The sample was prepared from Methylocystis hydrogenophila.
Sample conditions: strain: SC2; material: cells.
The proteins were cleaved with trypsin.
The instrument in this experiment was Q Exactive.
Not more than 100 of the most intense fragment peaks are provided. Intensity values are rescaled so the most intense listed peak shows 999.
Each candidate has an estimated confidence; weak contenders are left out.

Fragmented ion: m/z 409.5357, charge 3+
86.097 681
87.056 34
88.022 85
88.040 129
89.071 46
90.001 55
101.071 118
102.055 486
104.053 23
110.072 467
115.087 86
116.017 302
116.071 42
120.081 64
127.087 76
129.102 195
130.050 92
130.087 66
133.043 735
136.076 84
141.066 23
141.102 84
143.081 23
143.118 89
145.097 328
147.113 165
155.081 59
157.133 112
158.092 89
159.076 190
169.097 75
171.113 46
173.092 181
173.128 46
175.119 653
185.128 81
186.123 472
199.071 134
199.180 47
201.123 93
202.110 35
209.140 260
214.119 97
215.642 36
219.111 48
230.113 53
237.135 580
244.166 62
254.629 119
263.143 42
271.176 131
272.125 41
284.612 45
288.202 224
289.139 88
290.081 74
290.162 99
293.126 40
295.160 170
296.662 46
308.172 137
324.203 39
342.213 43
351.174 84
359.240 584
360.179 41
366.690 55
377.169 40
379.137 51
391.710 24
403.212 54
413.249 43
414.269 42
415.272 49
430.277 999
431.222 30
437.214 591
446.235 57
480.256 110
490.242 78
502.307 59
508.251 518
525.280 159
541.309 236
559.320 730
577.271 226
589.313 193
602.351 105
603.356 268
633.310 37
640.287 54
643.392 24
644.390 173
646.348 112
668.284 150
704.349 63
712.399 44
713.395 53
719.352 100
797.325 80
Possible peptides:
#1 HVAEAC[+57.0215]EAALR | very strong, 99%
Mods: carbamidomethylation on C6 | Chemical formula: C50H83N17O17S | Theoretical neutral mass: 1225.5874 Da | Error: -1.7 ppm | Matched intensity: 62% | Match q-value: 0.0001 | Residues the ladder does not order: H1-V2
Annotation:
| m/z | ion |
|---|---|
| 86.097 | immonium L/I |
| 102.055 | immonium E |
| 110.072 | immonium H |
| 115.087 | internal AA-CO |
| 133.043 | immonium C(cam) |
| 143.081 | internal AA |
| 143.118 | internal VA-CO |
| 157.133 | internal AL-CO |
| 158.092 | y1-NH3+ |
| 171.113 | internal VA |
| 175.119 | y1+ |
| 185.128 | internal AL |
| 209.140 | a2+ |
| 215.642 | y4++ |
| 219.111 | b4++ |
| 237.135 | b2+ |
| 254.629 | b5++ |
| 271.176 | y2-NH3+ |
| 272.125 | internal AEA |
| 288.202 | y2+ |
| 290.081 | internal C[+57.0215]E |
| 290.162 | b3-H2O+ |
| 308.172 | b3+ |
| 342.213 | y3-NH3+ |
| 351.174 | y6-H2O++ |
| 359.240 | y3+ |
| 360.179 | y6++ |
| 413.249 | y4-NH3+ |
| 430.277 | y4+ |
| 437.214 | b4+ |
| 480.256 | a5+ |
| 490.242 | b5-H2O+ |
| 508.251 | b5+ |
| 541.309 | y5-H2O+ |
| 559.320 | y5+ |
| 640.287 | a6+ |
| 668.284 | b6+ |
| 719.352 | y6+ |
| 797.325 | b7+ |